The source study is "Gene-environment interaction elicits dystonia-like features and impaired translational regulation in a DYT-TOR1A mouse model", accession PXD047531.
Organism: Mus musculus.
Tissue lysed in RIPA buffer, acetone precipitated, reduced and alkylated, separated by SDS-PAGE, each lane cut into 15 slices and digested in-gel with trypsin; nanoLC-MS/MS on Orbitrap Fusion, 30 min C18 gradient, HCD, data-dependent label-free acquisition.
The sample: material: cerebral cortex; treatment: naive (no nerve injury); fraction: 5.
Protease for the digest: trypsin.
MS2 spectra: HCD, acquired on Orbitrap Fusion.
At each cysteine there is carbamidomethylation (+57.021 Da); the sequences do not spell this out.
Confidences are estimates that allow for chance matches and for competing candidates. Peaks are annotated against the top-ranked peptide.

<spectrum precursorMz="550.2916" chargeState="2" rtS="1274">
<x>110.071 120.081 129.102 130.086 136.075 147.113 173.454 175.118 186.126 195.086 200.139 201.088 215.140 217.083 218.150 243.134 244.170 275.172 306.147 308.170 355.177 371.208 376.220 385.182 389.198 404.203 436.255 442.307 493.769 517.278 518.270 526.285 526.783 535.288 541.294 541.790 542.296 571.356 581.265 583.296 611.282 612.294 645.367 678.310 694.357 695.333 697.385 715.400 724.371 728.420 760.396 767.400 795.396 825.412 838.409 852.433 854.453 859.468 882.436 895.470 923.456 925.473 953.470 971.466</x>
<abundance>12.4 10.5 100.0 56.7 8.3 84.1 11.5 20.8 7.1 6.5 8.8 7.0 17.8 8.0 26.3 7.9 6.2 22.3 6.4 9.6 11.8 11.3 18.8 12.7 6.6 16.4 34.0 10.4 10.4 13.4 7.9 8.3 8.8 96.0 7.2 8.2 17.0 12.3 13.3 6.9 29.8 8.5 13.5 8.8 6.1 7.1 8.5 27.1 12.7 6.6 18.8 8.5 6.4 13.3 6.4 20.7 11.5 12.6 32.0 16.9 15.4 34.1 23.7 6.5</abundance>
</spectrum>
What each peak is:
147.113 y1 +K
218.150 y2 +A
275.172 y3 +G
376.220 y4 +T
715.400 y7 +PEL
436.255 y8(2+) +R
493.769 y9(2+) +D
385.182 b3 +[Delta:H(2)C(2)]-SDR
611.282 b5 +PE
306.147 b5(2+)
724.371 b6 +L
825.412 b7 +T
882.436 b8 +G
953.470 b9 +A
129.102 y1-H2O
130.086 y1-NH3
200.139 y2-H2O
697.385 y7-H2O
404.203 b7-H2O(2+)
201.088 a2
925.473 a9
Proposed peptide: [Delta:H(2)C(2)]-SDRPELTGAK
How sure: 90%
Other possibilities: none close
Modified residues: an acetaldehyde adduct on the N-terminus
Calculated mass: 1098.5669 Da
Explained intensity: 52%
Bonds covered: 8 of 9
Protein: Electron transfer flavoprotein subunit alpha, mitochondrial (Etfa, Q99LC5)
Location: 207-216
Neutral mass: 1098.569 Da
Order not shown by the fragments: P4-E5